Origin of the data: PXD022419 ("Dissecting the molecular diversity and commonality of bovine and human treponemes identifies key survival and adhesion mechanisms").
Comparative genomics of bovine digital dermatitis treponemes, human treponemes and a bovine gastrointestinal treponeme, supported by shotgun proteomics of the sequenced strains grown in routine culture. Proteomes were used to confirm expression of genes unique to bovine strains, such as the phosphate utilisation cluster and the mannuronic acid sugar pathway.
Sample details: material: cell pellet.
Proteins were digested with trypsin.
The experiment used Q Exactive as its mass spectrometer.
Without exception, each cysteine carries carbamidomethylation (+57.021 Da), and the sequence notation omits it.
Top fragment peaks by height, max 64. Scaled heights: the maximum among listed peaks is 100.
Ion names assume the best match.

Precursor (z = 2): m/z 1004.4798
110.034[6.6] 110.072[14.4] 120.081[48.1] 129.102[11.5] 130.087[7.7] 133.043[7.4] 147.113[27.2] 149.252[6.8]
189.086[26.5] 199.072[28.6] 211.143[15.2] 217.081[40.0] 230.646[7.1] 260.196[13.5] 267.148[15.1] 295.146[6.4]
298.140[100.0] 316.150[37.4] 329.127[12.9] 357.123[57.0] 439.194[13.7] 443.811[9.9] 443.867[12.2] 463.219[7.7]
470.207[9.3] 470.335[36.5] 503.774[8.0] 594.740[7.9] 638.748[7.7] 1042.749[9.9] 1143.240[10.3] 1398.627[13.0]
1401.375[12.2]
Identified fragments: 147.11 (y1 +K), 260.20 (y2 +L), 470.34 (y4 +PL), 217.08 (b2 +DT), 316.15 (b3 +V), 463.22 (b4 +F), 129.10 (y1-H2O), 130.09 (y1-NH3), 199.07 (b2-H2O), 298.14 (b3-H2O), 189.09 (a2), 211.14 (int. PL), 267.15 (int. FF-CO), 295.15 (int. FF), 439.19 (int. AHTE), 110.07 (immonium H), 120.08 (immonium F), 133.04 (immonium C(cam))
Possible sequences:
* DTVFFCTNDAHTEPLLK: 90%
Error: +2.1 ppm
Bond coverage: 6 of 16
Source protein: DUF3798 domain-containing protein (FUT82_04205, A0A0B7GZD5)
Position in protein: 243-259
Stretches of unproven order: D1-T2, F5-E13, P14-L15